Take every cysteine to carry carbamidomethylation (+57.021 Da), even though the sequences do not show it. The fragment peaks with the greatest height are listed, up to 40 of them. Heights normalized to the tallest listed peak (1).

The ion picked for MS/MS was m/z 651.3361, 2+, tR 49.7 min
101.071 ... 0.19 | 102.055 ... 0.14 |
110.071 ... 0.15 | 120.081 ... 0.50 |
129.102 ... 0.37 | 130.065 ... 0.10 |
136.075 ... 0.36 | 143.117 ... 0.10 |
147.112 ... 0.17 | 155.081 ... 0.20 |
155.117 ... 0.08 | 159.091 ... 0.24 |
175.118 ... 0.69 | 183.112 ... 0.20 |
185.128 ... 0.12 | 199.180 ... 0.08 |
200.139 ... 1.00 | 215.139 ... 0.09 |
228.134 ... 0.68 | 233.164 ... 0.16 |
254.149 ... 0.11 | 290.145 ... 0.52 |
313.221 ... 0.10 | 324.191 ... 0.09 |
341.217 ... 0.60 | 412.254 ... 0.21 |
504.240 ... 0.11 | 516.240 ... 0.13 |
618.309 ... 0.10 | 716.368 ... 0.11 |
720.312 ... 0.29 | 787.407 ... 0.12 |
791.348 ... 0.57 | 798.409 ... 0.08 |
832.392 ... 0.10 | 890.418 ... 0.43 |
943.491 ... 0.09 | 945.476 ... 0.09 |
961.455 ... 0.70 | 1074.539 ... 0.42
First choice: NLLAVASEVDDR
Certainty: very high, 99%
Lower-ranked matches: none found
Modifications: none | Formula: C54H92N16O21 | Theoretical neutral mass: 1300.6623 Da | Precursor mass error: -3.6 ppm | Explained intensity: 63% | Organism: Phaeodactylum tricornutum
Assignments:
a2	200.139
y9	961.455
y1	175.118
b2	228.134
b3	341.217
y7	791.348
y2	290.145
y8	890.418
y10	1074.539
y6	720.312
b4	412.254
imm E	102.055
int. LA	185.128
y4	504.240
a3	313.221
b3-NH3	324.191

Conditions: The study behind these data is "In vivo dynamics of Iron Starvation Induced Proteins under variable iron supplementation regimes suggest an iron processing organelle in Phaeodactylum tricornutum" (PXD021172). Biological source: Phaeodactylum tricornutum. Conditions of this sample: material: cells. The peptides come from proteins digested with trypsin. The measurements were made on Q Exactive Plus.